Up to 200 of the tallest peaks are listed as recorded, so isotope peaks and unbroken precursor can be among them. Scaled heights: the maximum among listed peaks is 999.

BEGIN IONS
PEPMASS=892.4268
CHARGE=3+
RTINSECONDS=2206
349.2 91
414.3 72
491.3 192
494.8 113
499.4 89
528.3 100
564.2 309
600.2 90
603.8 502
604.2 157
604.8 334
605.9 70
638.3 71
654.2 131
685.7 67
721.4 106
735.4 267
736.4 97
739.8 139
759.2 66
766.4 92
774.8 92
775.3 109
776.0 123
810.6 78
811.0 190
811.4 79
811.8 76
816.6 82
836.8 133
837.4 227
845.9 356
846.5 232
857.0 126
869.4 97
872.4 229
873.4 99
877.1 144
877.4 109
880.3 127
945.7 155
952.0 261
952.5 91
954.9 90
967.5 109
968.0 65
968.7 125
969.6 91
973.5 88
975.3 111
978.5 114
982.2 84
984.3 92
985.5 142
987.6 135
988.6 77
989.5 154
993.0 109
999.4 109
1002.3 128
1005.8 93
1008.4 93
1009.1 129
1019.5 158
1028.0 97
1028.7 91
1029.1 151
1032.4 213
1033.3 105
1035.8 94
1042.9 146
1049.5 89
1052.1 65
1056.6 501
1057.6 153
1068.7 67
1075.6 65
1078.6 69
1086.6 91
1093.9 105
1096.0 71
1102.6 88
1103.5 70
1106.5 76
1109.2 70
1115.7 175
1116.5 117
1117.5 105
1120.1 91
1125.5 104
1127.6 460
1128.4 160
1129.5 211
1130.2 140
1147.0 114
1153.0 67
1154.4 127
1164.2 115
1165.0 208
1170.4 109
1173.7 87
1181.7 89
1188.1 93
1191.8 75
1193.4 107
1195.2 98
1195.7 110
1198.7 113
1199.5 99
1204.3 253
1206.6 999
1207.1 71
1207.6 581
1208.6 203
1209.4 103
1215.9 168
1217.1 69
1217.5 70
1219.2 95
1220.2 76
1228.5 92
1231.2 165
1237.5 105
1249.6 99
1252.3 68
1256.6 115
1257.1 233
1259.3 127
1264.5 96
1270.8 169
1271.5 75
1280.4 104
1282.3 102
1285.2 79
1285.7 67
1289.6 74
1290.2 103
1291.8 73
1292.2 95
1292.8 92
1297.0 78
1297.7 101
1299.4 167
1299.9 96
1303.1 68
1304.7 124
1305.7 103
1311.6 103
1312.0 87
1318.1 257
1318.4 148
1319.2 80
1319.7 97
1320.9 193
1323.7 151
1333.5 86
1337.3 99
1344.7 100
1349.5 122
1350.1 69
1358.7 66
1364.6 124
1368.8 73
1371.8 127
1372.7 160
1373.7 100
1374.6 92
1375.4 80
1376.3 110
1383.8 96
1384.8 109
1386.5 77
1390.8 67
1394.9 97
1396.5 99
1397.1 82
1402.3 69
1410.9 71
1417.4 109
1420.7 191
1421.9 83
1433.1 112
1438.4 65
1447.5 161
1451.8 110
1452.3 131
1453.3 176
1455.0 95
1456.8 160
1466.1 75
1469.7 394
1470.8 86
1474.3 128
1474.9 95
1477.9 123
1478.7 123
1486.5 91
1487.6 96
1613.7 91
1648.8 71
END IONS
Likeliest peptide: TNDEAEIVLAAAGDVPTQEIM[Oxidation]AASDK
Match confidence: 0.90
Mods: oxidation on M21
Elemental formula: C111H183N29O45S
Monoisotopic mass: 2674.2644 Da
Mass error: -2.2 ppm
Bond coverage: 11 of 25
Protein: Fructose-6-phosphate phosphoketolase (Blon_1722, B7GSW8)
Position in protein: 636-661
Organism: Bifidobacterium longum
Residues the ladder does not order: T1-I7, D14-V15, P16-I20, S24-K26
Assignments: 1206.6 [y11]; 603.8 [y11^2]; 1056.6 [b10]; 1127.6 [b11]; 1469.7 [b15]; 845.9 [y17^2]; 564.2 [b11^2]; 735.4 [b15^2]; 952.0 [y19^2]; 872.4 [b8]; 491.3 [y5]; 1420.7 [y13]; 1057.6 [b10 M+1]; 985.5 [b9]; 1164.2 [b23^2 or y23-H2O^2]; 1198.7 [b12]; 967.5 [b9-H2O]; 1199.5 [b12 M+1]; 873.4 [b8 M+1]; 349.2 [y3]; 1470.8 [b15 M+1]; 1421.9 [y13 M+1]; 810.6 [y16^2]; 638.3 [y6]

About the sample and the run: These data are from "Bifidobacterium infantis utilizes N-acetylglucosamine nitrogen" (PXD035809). Species listed for the study: Bifidobacterium longum subsp. infantis and Bifidobacterium longum subsp. infantis ATCC 15697 = JCM 1222 = DSM 20088. The study tests whether Bifidobacterium longum subsp. infantis can use the nitrogen in N-acetylglucosamine (NAG), an amino sugar residue of human milk oligosaccharides, as a nitrogen source. The type strain was grown in modified MRS with complex nitrogen, L-cysteine only, or L-cysteine plus NAG, in triplicate. Some cultures carried 15N-labeled NAG or 15N-labeled L-cysteine so that incorporation into the proteome could be tracked and compared. The sample: strain: ATCC 15697 (UMA 272); material: cells; medium: modified MRS with L-cysteine 0.03% only; time: mid-exponential phase. Proteins were proteolysed with trypsin. Measurements were performed with Orbitrap Fusion as the instrument. Fragment m/z values are accurate only to about 0.5.